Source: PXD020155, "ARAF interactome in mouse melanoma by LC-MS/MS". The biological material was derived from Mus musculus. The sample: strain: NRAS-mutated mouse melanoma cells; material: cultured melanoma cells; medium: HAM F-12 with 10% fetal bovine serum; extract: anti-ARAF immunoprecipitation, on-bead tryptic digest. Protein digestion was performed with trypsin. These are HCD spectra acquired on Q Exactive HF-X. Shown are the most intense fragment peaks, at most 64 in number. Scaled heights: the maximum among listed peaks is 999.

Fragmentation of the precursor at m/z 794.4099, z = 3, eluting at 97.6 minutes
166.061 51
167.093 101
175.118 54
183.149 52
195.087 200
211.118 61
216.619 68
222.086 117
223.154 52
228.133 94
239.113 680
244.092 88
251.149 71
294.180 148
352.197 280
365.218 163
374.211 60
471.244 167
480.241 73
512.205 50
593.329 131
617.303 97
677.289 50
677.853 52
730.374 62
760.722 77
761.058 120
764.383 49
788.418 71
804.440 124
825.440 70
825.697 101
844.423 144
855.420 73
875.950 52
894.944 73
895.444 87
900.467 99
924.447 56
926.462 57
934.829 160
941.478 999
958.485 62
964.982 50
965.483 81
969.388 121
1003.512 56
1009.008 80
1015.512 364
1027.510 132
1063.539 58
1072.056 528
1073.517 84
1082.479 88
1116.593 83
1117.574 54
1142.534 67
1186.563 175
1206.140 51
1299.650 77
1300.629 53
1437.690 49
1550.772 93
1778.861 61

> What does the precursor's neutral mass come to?
It is 2380.208 Da, since (m/z − 1.00728) × 3 gives that value.

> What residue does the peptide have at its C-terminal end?
Lysine, K.

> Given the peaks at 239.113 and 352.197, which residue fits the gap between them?
Difference 113.084, in line with leucine or isoleucine (L/I) (residue mass 113.084).

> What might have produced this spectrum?
- THLTELQRFLDTAFDLDAFK	0.99

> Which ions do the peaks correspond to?
239.11: b2 | 1072.06: y18^2 | 1015.51: y17^2 | 352.20: b3 | 365.22: y3 | 294.18: y2 | 1027.51: y9 | 593.33: y5 | 761.06: y19^3 M+1 | 900.47: y15^2 | 895.44: b15^2 M+1 | 965.48: y16^2 M+1 | 1009.01: b17^2 | 760.72: y19^3 | 855.42: y7 | 480.24: y4 | 894.94: b15^2 | 251.15: int(HL) | 1142.53: y10 | 211.12: a2 | 1063.54: y18-NH3^2 | 926.46: y8 | 677.85: b11^2 | 223.15: int(HL-CO) | 964.98: y16^2